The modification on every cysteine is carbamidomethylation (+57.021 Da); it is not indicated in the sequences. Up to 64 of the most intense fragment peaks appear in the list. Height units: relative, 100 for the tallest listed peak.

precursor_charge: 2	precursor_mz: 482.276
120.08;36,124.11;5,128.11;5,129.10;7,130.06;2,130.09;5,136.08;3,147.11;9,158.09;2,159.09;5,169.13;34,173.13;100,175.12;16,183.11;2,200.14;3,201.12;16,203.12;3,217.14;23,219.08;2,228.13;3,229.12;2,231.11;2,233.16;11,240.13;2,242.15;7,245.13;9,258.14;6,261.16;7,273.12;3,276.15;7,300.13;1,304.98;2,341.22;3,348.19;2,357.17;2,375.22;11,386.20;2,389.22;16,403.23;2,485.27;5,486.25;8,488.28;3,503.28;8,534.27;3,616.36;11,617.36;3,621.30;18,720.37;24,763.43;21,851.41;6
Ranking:
  SLFLQVEK, secure
Mods: none | Explained intensity: 64% | Bonds covered: 6 of 7 | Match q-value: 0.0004 | Organism: Mus musculus | Residues whose order the peaks leave open: S1-L2
Fragment annotation: 173.13 = a2, 120.08 = Imm-F, 763.43 = y6, 201.12 = b2, 389.22 = int FLQ, 375.22 = y3, 233.16 = int LF-CO, 616.36 = y5, 147.11 = y1, 486.25 = y4-NH3, 503.28 = y4, 261.16 = int LF, 242.15 = int LQ, 276.15 = y2, 129.10 = y1-H2O, 258.14 = y2-H2O, 130.09 = y1-NH3, 485.27 = y4-H2O, 228.13 = int QV, 488.28 = int FLQV, 200.14 = int QV-CO, 341.22 = int LQV, 357.17 = int QVE, 183.11 = b2-H2O, 348.19 = b3, 229.12 = int VE

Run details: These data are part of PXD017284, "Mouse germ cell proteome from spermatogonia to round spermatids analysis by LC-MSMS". Sample origin: Mus musculus. Recorded for this sample: material: male germ cells; fraction: fraction 3. The digestion used trypsin. These are HCD spectra acquired on Q Exactive HF.